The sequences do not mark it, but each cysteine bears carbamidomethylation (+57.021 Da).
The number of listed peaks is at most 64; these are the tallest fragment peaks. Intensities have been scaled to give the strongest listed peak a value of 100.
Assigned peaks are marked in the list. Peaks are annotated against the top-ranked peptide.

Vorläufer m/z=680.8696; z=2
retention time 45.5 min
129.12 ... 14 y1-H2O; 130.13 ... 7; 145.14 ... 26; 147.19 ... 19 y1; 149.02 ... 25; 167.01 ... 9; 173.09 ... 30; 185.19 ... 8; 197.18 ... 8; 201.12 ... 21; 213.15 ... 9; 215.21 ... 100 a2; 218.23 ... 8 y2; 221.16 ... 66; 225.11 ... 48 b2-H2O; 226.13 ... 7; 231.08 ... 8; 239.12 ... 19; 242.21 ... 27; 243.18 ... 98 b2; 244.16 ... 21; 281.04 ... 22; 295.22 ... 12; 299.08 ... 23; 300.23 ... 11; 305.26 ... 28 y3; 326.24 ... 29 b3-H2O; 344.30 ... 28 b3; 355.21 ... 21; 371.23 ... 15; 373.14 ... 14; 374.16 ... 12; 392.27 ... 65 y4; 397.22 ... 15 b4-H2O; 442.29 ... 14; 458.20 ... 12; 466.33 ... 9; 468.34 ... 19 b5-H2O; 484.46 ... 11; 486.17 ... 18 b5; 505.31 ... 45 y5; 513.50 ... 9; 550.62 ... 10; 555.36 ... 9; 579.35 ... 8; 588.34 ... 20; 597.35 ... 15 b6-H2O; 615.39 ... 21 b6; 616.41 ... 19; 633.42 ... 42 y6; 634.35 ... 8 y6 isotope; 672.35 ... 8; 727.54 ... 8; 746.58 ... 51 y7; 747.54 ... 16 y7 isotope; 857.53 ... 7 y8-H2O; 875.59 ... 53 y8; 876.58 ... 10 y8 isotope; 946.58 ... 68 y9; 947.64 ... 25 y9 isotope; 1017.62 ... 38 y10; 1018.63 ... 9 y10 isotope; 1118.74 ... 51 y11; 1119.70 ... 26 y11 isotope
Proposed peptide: LETAAEIQISSAK
Confidence: 0.99
Alternative assignments: none
Elemental formula: C58H101N15O22 | Calculated monoisotopic mass: 1359.7246 Da | Precursor error: +0.1 ppm | Explained intensity: 64% | Bonds covered: 11 of 12 | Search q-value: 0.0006 | Observed mass: 1359.725 Da

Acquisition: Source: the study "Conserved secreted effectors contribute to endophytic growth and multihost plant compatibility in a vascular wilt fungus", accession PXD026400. Sample origin: Fusarium oxysporum f. sp. lycopersici 4287. Sample conditions: strain: 4287; extract: secreted proteins, 3 kDa cutoff concentrate, in-gel trypsin digest. The digestion used trypsin. Instrument = LTQ Orbitrap Elite. MS2 resolution: low (0.5 m/z tolerance).